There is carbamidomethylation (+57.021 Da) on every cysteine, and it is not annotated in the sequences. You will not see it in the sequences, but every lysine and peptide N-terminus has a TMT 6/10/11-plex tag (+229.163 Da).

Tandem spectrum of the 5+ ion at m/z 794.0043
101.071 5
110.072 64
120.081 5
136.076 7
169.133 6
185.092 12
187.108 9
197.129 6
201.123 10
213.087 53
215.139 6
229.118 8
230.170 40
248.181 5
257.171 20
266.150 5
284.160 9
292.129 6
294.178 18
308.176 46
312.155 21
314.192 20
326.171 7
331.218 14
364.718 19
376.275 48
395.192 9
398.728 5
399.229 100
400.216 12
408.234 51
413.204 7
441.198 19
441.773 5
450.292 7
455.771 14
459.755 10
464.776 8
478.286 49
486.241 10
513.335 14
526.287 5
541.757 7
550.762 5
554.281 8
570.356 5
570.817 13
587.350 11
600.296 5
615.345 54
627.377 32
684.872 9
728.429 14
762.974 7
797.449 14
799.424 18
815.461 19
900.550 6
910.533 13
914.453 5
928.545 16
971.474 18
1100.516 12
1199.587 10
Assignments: Imm-Q (101.071), Imm-H (110.072), Imm-F (120.081), Imm-Y (136.076), internal PV-28 (169.133), internal SP (185.092), internal VS (187.108), internal PV (197.129), internal LS (201.123), internal PD (213.087), internal LT (215.139), internal VE (229.118), intact tag (230.170), y2^2+ (257.171), internal SPV-18 (266.150), internal SPV (284.160), internal YQ (292.129), b3^2+ (308.176), internal PDV (312.155), y4^2+ (314.192), internal LPD (326.171), b1 (331.218), b4^2+ (364.718), y1 (376.275), b5-18^2+ (399.229), y6^2+ (400.216), b5^2+ (408.234), internal SLPD (413.204), internal PDVE (441.198), a2 (450.292), b6-18^2+ (455.771), b6^2+ (464.776), b2 (478.286), y8^2+ (486.241), y2 (513.335), y9-18^2+ (541.757), y9^2+ (550.762), internal PDVEL (554.281), y3 (570.356), b8^2+ (570.817), a3 (587.350), y10^2+ (600.296), b3 (615.345), y4 (627.377), b10^2+ (684.872), b4 (728.429), b5-18 (797.449), y6 (799.424), b5 (815.461), a6 (900.550), b6-18 (910.533), y7 (914.453), b6 (928.545), y8 (971.474), y9 (1100.516), y10 (1199.587)
Candidates: {"TFHLSLPDVELTSPVSSHAEYQVVEGDGDGGHK": "99%"}
Molecular formula: C169[13C]8H271N43[15N]2O58; Calculated monoisotopic mass: 3964.9849 Da; Explained intensity: 94%; Bond coverage: 17 of 32

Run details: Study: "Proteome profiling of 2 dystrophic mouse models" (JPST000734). The sample derives from Mus musculus. The sample: strain: C57BL/6 background; material: tibialis anterior muscle; health: mixed: healthy and Duchenne muscular dystrophy models; multiplexed genotypes: wild type, mdx, mdx52 (3 mice each); fraction: IEF fraction 57. Digestion protease: trypsin. Fragmentation was carried out by HCD, with Q Exactive as the instrument.